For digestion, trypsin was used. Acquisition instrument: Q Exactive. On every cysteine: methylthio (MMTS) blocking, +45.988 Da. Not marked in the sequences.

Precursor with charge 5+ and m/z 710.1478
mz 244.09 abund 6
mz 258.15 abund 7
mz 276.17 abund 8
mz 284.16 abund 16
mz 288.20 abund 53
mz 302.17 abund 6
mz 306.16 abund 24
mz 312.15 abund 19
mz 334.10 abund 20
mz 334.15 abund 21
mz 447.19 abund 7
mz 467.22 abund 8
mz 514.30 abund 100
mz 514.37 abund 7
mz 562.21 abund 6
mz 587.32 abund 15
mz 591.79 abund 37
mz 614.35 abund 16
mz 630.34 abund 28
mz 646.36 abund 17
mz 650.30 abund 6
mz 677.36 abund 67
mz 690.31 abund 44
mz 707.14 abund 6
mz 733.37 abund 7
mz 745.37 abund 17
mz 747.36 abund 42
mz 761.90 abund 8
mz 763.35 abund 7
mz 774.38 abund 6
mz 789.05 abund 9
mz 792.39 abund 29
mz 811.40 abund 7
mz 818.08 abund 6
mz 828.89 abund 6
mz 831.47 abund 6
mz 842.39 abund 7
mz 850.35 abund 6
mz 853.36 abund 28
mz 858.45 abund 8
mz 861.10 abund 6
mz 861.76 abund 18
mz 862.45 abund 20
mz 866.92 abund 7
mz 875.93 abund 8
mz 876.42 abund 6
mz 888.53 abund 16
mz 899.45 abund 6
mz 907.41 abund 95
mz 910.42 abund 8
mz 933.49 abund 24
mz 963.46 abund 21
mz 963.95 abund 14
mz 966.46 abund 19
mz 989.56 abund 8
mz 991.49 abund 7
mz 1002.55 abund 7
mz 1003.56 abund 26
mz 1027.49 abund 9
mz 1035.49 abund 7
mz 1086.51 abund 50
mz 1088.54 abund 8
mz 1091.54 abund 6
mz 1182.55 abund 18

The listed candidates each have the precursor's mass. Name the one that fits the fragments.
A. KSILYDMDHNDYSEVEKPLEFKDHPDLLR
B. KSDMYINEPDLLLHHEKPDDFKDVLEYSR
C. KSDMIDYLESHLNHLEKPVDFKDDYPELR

C (KSDMIDYLESHLNHLEKPVDFKDDYPELR).

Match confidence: 99%
Fragment annotation: 258.15 int(EK), 276.17 int(FK), 288.20 y2, 312.15 int(PVD), 334.10 int(SDM), 467.22 int(LESH), 514.30 y4, 587.32 int(PVDFK), 591.79 y9++, 677.36 y5, 690.31 b6, 747.36 y12++, 774.38 y6-H2O, 789.05 b20+++, 792.39 y6, 811.40 y13++, 818.08 y20+++, 842.39 b14++, 853.36 b7, 861.10 y21+++, 866.92 y14-H2O++, 875.93 y14++, 907.41 y7, 963.46 b16++, 966.46 b8, 991.49 y24+++, 1027.49 b17++, 1035.49 y8